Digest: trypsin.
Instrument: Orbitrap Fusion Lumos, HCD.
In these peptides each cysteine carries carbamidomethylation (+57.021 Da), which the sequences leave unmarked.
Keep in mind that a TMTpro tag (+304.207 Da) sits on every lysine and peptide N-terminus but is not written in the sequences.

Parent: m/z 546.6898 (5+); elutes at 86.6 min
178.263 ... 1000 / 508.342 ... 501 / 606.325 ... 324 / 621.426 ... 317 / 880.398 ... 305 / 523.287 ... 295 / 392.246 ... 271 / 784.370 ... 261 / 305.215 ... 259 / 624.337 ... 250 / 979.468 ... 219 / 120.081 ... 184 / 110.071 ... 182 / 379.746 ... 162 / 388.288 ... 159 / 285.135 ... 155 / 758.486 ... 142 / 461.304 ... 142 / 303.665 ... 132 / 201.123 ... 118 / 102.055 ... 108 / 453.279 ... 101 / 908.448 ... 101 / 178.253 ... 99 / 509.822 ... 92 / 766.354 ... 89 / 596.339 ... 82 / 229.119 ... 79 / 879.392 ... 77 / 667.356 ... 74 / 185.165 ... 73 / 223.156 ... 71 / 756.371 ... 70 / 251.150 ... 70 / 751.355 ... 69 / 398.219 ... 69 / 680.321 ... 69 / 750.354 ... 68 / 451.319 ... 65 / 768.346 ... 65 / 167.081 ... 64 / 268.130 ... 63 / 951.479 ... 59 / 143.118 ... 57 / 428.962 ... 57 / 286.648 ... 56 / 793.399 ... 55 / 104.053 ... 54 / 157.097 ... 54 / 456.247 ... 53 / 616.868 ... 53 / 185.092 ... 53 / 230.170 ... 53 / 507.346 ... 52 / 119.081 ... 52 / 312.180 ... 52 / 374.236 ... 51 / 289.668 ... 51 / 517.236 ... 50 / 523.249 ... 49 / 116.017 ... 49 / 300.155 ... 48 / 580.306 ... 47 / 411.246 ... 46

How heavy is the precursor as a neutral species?
2728.413 Da, calculated as (m/z − 1.00728) × 5.

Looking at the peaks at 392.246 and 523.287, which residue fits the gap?
Subtraction gives 131.041, which matches the residue mass of methionine (M) (131.040).

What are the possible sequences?
SMTCPSTGLEEDVLFHIGK
Certainty: 99%
Alternative assignments: none

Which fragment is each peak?
102.055 = E immonium | 104.053 = M immonium | 110.071 = H immonium | 120.081 = F immonium | 157.097 = PS-CO internal | 167.081 = PS-H2O internal | 185.092 = PS internal | 223.156 = HI-CO internal | 251.150 = HI internal | 285.135 = FH internal | 300.155 = GLE internal | 305.215 = cleaved tag | 379.746 = y(4)++ | 392.246 = b(1) | 398.219 = LFH internal | 451.319 = y(1) | 453.279 = y(5)++ | 456.247 = PSTGL internal | 508.342 = y(2) | 509.822 = y(6)++ | 523.287 = b(2) | 596.339 = a(3) | 606.325 = b(3)-H2O | 616.868 = y(8)++ | 621.426 = y(3) | 624.337 = b(3) | 756.371 = a(4) | 758.486 = y(4) | 766.354 = b(4)-H2O | 784.370 = b(4)

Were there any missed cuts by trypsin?
No.

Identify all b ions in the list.
b1, b2, b3 and b4.

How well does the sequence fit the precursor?
Compared with the calculated m/z (546.6885), the error amounts to +2.4 ppm.

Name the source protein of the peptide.
2-oxoglutarate dehydrogenase complex component E1 (Ogdh, Q60597), residues 601 to 619.